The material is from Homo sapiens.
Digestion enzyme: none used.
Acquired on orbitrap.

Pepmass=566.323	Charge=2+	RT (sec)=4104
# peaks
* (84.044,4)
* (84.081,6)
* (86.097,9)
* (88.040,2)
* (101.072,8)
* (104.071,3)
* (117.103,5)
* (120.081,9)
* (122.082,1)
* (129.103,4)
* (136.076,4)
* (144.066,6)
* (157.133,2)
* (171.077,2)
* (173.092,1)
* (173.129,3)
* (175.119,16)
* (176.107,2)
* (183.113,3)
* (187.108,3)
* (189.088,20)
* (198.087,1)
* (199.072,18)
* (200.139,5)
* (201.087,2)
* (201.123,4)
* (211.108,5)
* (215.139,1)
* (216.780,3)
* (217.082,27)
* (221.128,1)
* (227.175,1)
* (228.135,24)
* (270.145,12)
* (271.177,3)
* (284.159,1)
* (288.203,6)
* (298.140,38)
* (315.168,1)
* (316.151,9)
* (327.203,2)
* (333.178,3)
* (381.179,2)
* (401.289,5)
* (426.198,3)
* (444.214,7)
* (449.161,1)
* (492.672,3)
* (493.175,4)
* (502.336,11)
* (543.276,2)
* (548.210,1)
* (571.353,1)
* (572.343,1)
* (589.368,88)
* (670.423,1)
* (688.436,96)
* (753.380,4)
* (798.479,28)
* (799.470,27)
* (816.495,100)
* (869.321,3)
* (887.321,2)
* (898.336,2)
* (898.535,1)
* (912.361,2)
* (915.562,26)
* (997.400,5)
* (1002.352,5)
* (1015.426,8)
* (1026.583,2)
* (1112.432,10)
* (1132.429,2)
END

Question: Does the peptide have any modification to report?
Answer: No, there is none to report.

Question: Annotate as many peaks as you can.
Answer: {"y1": 175.119, "y2": 288.203, "y3": 401.289, "y4": 502.336, "y5": 589.368, "y6": 688.436, "y7": 816.495, "y8": 915.562, "b2": 217.082, "b3": 316.151, "b4": 444.214, "b5": 543.276, "y2-NH3": 271.177, "y5-H2O": 571.353, "y5-NH3": 572.343, "y6-H2O": 670.423, "y7-H2O": 798.479, "y7-NH3": 799.470, "y8-NH3": 898.535, "b2-H2O": 199.072, "b3-H2O": 298.140, "b4-H2O": 426.198, "a1": 88.040, "a2": 189.088, "int TV-CO": 173.129, "int TV-H2O": 183.113, "int VS": 187.108, "int VQ-CO": 200.139, "int TV": 201.123, "int TL": 215.139, "int LL": 227.175, "int VQ": 228.135, "int QVS": 315.168, "int VQV": 327.203, "imm(Q-NH3)": 84.044, "imm(L/I)": 86.097, "imm(Q)": 101.072}

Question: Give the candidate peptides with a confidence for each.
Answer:
- DTVQVSTLLR - 0.99

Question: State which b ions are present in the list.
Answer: b2, b3, b4 and b5.

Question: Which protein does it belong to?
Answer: Peptidyl-prolyl cis-trans isomerase FKBP10 (FKBP10, Q96AY3), residues 154 to 163.

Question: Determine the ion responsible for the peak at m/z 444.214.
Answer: m/z 444.214: b4, the first 4 residues (DTVQ), charge 1+.

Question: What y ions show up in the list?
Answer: y1, y2, y3, y4, y5, y6, y7 and y8.